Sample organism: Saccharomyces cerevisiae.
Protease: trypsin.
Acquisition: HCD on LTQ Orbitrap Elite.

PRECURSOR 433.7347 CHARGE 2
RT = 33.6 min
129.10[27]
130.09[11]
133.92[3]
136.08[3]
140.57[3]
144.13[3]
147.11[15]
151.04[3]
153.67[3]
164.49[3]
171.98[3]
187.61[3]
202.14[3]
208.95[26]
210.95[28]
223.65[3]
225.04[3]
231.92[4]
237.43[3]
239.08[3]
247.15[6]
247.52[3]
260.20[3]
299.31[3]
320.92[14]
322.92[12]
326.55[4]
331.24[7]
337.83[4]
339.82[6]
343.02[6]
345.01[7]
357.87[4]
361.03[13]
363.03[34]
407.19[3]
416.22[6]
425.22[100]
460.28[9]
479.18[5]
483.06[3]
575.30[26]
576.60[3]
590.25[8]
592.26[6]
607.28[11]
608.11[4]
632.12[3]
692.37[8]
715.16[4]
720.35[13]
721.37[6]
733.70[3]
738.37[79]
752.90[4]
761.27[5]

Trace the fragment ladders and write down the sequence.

The neutral mass calculated from the precursor m/z 433.7347 and charge 2+ is 865.455 Da.

The y ladder begins at 19.018 (water plus a proton) and is read from the C-terminus:
y1 147.11: +128.09 = K
y2 260.20: +113.09 = L/I
y3 331.24: +71.04 = A
y4 460.28: +129.04 = E
y5 575.30: +115.02 = D
y6 738.37: +163.07 = Y
Delta (MH+ - last y): 128.09 = K

b ladder, starting at 1.007 for a proton, read from the N-terminus:
b 407.19: +406.18 = an unread stretch
b 607.28: +200.09 = a gap that fits A + E (order open)
b 720.35: +113.07 = L/I
Taking water and the last b ion from MH+ leaves 128.10 = K

For the matched peptide, KYDEALK, the calculated mass is 865.455 Da. Telling L from I takes more than these masses.

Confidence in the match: 99%
Annotated peaks: y1-H2O at 129.10, y1-NH3 at 130.09, imm(Y) at 136.08, y1 at 147.11, y2 at 260.20, y3 at 331.24, b3 at 407.19, prec-NH3++ at 425.22, y4 at 460.28, internal YDEA at 479.18, y5 at 575.30, b5-NH3 at 590.25, b5 at 607.28, b6 at 720.35, y6 at 738.37